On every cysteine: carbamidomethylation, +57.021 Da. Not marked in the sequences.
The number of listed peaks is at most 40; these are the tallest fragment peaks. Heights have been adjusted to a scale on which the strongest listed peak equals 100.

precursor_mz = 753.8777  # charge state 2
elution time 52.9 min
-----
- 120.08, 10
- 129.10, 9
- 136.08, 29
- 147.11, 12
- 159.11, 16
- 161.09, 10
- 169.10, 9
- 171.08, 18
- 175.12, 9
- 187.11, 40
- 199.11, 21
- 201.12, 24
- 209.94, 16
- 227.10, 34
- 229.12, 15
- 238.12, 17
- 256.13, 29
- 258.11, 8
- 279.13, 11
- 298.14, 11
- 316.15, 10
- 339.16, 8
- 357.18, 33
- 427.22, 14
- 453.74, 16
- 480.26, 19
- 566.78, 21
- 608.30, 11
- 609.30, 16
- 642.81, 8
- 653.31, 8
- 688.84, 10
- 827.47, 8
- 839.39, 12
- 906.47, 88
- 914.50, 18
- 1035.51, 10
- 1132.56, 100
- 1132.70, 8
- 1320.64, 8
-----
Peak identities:
* 147.11 = y1
* 480.26 = y3
* 609.30 = y4
* 906.47 = y7
* 453.74 = y7^2
* 1035.51 = y8
* 1132.56 = y9
* 566.78 = y9^2
* 1320.64 = y11
* 187.11 = b2
* 129.10 = y1-H2O
* 608.30 = y10-H2O^2
* 169.10 = b2-H2O
* 256.13 = b3-H2O
* 357.18 = b4-H2O
* 159.11 = a2
* 199.11 = internal TP
* 201.12 = internal TV
* 227.10 = internal PE
* 229.12 = internal VE
* 427.22 = internal EPTV
* 653.31 = internal PEPTVE
* 120.08 = imm F
Shortlist:
1. VSSTPEPTVEWFK, 99%
Modifications: none | Formula: C70H103N15O22 | Theoretical neutral mass: 1505.7402 Da | Error: +0.4 ppm | Backbone bonds with an ion: 7 of 12 | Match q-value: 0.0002 | Precursor neutral mass: 1505.741 Da | Residues whose order the peaks leave open: V1-S2, S3-T4, P7-V9, W11-F12

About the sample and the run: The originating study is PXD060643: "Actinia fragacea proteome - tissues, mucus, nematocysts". The sample was sourced from Actinia fragacea. SDT lysis with sonication (tissues homogenised), FASP with trypsin digestion, C18 desalting; nano-LC-MS/MS on PepMap C18 column, Q Exactive HF, positive mode, data-dependent top-15 acquisition. Sample conditions: extract: SDT buffer protein extract, trypsin digest. Peptides were produced with trypsin as the protease. The mass spectrometer used for acquisition was Q Exactive HF.